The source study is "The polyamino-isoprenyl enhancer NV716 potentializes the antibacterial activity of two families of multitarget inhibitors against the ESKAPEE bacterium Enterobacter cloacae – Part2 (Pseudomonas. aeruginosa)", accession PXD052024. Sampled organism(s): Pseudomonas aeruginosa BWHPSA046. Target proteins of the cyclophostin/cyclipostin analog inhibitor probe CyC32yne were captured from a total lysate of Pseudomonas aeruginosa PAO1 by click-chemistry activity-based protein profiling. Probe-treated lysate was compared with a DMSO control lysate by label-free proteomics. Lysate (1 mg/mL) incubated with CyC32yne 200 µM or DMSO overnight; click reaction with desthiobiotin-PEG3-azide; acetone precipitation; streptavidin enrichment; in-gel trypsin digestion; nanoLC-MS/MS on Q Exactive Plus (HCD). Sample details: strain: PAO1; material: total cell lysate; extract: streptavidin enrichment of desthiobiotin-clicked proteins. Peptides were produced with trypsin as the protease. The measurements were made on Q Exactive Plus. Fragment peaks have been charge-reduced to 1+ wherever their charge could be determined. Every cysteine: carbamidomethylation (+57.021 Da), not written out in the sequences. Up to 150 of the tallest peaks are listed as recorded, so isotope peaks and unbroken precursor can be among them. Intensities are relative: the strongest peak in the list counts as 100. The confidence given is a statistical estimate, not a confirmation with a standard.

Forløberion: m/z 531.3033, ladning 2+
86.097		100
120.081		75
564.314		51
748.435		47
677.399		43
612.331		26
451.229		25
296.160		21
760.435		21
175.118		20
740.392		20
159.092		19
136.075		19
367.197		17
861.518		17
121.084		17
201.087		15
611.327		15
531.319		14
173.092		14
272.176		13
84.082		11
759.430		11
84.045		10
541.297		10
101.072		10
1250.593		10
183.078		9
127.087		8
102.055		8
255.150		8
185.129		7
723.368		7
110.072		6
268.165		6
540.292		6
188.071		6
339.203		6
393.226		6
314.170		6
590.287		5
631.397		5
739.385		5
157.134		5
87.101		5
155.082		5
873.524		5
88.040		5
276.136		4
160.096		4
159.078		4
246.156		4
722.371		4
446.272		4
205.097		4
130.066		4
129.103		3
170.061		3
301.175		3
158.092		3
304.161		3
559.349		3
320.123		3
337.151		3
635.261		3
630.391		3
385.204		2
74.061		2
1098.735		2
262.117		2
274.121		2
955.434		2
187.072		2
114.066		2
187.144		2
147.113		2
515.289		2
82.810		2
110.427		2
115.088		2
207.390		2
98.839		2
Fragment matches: y1 = 175.12; y2 = 304.16; y3 = 451.23; y4 = 564.31; y5 = 677.40; y5²⁺ = 339.20; y6 = 748.44; y7 = 861.52; b2 = 201.09; b3 = 314.17; b4 = 385.20; y1-NH3 = 158.09; b2-H2O = 183.08; b3-H2O = 296.16; b4-H2O = 367.20; a1 = 102.06; a2 = 173.09; internal-AL-CO = 157.13; internal-AL = 185.13; immonium E-H2O = 84.05; immonium L/I = 86.10; immonium F = 120.08; immonium L/I+i = 87.10; immonium F+i = 121.08
Ranking:
* EALALLFER | very high, 99%
Elemental formula: C49H80N12O14; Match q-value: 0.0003